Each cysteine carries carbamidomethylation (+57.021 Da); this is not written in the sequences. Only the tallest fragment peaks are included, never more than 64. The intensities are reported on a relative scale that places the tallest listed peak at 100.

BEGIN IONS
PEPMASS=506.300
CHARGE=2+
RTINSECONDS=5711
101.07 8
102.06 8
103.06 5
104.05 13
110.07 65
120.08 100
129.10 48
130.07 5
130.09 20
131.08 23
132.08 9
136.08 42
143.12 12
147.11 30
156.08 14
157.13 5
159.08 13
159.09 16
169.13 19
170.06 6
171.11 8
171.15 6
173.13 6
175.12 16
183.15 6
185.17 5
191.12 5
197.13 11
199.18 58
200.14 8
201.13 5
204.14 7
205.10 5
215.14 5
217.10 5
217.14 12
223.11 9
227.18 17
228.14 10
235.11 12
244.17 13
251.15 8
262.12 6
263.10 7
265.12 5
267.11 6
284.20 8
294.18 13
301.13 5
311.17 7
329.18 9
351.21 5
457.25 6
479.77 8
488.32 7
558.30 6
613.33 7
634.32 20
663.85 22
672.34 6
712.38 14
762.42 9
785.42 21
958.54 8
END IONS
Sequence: LILNTYFK
Posterior probability: 0.90
Not ruled out: IILNTFYK, probability 0.10
Modified residues: none; Bonds covered: 6 of 7; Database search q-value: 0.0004; Source protein: Exocyst complex protein EXO70 (EXO70, Q5AH25); Protein positions: 627-634; Organism: Candida albicans
Interpreted peaks (best match): imm F at 120.08, y1-H2O at 129.10, y1-NH3 at 130.09, imm Y at 136.08, y1 at 147.11, a2 at 199.18, b2 at 227.18, y2 at 294.18, int(LNT-H2O) at 311.17, int(LNT) at 329.18, y3 at 457.25, y4 at 558.30, y5 at 672.34, y6 at 785.42

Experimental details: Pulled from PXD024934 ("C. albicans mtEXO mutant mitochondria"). Source organism: Candida albicans. Experimental condition: material: isolated mitochondria; extract: FASP trypsin digest. The peptides come from proteins digested with trypsin. Acquired on LTQ Orbitrap Elite with HCD.